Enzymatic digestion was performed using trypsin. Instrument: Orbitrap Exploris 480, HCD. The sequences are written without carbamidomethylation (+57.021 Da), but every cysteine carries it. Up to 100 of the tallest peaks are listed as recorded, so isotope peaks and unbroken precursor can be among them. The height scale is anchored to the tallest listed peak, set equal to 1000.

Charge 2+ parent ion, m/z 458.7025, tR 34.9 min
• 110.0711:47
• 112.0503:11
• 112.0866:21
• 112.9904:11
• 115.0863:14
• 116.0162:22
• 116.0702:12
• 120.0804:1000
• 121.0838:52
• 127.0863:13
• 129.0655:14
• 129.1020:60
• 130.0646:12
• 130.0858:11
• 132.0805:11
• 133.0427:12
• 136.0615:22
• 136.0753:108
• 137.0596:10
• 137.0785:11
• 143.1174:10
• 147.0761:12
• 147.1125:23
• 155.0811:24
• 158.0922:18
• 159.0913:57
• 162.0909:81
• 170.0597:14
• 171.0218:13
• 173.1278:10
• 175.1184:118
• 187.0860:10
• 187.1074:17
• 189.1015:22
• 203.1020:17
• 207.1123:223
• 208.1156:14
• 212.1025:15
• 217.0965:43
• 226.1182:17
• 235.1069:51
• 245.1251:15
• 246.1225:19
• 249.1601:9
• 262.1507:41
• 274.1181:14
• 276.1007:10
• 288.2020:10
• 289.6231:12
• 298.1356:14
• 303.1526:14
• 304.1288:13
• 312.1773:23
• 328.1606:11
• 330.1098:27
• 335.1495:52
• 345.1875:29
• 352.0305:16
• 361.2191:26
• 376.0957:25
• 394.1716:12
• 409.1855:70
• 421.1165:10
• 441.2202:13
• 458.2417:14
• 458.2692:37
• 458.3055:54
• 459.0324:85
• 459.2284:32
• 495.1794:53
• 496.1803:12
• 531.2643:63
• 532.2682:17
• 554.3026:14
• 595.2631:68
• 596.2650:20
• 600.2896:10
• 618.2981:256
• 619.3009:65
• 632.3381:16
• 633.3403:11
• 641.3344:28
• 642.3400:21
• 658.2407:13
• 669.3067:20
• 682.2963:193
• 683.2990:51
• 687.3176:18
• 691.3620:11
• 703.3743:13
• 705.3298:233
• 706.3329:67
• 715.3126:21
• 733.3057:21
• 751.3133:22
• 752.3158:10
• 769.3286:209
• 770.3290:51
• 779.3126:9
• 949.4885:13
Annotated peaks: 175.1184 = y1, 262.1507 = y2, 409.1855 = y3, 595.2631 = y4, 298.1356 = y4 2+, 682.2963 = y5, 769.3286 = y6, 235.1069 = b2, 158.0922 = y1-NH3, 245.1251 = y2-NH3, 345.1875 = y3-CH4SO, 531.2643 = y4-CH4SO, 289.6231 = y4-NH3 2+, 618.2981 = y5-CH4SO, 705.3298 = y6-CH4SO, 751.3133 = y6-H2O, 217.0965 = b2-H2O, 304.1288 = b3-H2O, 207.1123 = a2, 246.1225 = int. SW-CO, 274.1181 = int. SW, 112.0866 = imm. R-NH3, 120.0804 = imm. F, 159.0913 = imm. W, 121.0838 = imm. F M+1, 208.1156 = a2 M+1, 532.2682 = y4-CH4SO M+1, 596.2650 = y4 M+1, 619.3009 = y5-CH4SO M+1, 683.2990 = y5 M+1, 706.3329 = y6-CH4SO M+1, 752.3158 = y6-H2O M+1, 770.3290 = y6 M+1
What it could be:
1) FSSWM(+15.99)SR (98%)
Modified residues: oxidation on M5
Elemental formula: C40H57N11O12S
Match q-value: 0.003
Precursor neutral mass: 915.390 Da
Residues the ladder does not order: none